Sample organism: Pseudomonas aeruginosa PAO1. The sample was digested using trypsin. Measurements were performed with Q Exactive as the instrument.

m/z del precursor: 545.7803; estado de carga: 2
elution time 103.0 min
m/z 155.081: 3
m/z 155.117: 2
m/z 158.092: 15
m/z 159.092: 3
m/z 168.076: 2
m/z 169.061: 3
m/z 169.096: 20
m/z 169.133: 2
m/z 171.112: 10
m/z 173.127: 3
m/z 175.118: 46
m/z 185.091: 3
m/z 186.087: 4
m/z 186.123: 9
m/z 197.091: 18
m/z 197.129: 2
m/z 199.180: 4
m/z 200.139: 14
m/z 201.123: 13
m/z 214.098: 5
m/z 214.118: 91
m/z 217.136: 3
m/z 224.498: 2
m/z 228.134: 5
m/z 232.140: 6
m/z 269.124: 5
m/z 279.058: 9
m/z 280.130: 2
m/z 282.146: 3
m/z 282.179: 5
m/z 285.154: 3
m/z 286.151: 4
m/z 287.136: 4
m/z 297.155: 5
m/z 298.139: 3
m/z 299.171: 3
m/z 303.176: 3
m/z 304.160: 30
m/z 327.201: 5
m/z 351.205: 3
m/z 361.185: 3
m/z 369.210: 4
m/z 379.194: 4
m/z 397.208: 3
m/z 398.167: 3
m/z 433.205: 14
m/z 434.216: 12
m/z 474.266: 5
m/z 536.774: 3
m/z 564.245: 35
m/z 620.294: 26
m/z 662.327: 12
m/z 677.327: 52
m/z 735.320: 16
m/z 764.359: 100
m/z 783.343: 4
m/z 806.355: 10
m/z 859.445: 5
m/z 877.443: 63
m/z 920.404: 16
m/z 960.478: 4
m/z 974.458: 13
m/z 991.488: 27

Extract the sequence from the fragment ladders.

The uncharged mass of the precursor at m/z 545.7803 (2+) is 1089.546 Da.

y series, C-terminal residue first, counted from water plus a proton (19.018):
y1 175.118: +156.100 = R
y2 304.160: +129.042 = E
y3 433.205: +129.045 = E
y4 564.245: +131.040 = M
y5 677.327: +113.082 = L/I
y6 764.359: +87.032 = S
y7 877.443: +113.084 = L/I
y8 991.488: +114.045 = N
Last y -> MH+ (whole peptide): 99.07 = V

b ions: N-terminus first, starting mass one proton (1.007):
b2 214.118: +213.111 = a gap, perhaps G + R, or N + V
b3 327.201: +113.083 = L/I

matched_peptide = VNLSLMEER; calculated_mass = 1089.549 Da. The ladders do not distinguish L from I.

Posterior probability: 99%
Fragment annotation: y(1)-NH3 (158.092), internal LS-CO (173.127), y(1) (175.118), a(2) (186.123), b(2)-NH3 (197.091), internal NL-CO (200.139), internal LS (201.123), b(2) (214.118), internal NL (228.134), y(2)-H2O (286.151), y(2)-NH3 (287.136), y(2) (304.160), b(3) (327.201), b(4)-NH3 (397.208), y(3) (433.205), precursor-H2O²⁺ (536.774), y(4) (564.245), y(5) (677.327), y(6) (764.359), y(7) (877.443), y(8)-NH3 (974.458), y(8) (991.488)